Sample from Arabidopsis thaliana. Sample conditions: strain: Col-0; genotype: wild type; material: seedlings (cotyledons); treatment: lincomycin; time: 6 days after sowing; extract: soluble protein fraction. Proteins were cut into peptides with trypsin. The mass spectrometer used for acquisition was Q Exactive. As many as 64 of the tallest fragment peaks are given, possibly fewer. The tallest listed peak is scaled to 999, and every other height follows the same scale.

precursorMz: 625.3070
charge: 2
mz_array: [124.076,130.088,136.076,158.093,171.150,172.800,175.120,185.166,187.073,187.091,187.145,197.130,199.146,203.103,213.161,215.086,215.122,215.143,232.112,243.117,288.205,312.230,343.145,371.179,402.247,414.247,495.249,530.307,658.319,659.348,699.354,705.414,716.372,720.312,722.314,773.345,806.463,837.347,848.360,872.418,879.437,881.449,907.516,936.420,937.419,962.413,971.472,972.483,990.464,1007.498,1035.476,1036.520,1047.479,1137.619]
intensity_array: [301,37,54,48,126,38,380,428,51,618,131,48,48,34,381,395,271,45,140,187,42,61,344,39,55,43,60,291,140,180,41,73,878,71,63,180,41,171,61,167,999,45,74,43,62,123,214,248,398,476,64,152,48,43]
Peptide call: no confident match
Observed mass: 1248.599 Da